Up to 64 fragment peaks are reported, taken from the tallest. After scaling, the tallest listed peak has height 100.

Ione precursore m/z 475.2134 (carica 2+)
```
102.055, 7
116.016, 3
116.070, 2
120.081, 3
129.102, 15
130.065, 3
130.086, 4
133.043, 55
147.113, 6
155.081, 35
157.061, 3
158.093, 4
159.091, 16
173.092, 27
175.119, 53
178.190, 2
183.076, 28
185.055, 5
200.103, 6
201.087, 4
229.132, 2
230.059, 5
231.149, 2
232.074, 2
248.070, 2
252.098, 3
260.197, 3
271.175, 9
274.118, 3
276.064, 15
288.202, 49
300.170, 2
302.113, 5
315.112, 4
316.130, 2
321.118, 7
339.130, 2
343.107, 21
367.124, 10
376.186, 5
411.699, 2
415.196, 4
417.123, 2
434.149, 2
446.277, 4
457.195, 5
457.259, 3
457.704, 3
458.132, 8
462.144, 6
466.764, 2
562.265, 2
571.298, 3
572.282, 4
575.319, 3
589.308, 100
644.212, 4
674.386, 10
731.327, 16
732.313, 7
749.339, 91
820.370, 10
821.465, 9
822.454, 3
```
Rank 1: EAC(cam)DWLR
Estimated probability: 98%
Molecular formula: C40H60N12O13S
Mass error: -0.1 ppm
Intensity explained: 76%
Backbone bonds with an ion: 5 of 6
Neutral mass: 948.412 Da
Fragment annotation:
102.055,a1
133.043,C(cam) immonium
158.093,y1-NH3
159.091,W immonium
173.092,a2
175.119,y1
183.076,b2-H2O
201.087,b2
232.074,internal-AC(cam)
248.070,internal-C(cam)D-CO
271.175,y2-NH3
274.118,internal-DW-CO
276.064,internal-C(cam)D
288.202,y2
300.170,internal-WL
302.113,internal-DW
343.107,b3-H2O
415.196,internal-DWL
457.259,y3-NH3
458.132,b4-H2O
462.144,internal-C(cam)DW
571.298,y4-H2O
572.282,y4-NH3
589.308,y4
644.212,b5-H2O
731.327,y5-H2O
732.313,y5-NH3
749.339,y5
820.370,y6

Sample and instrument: Digestion enzyme: trypsin. Spectrometer: Orbitrap Fusion Lumos.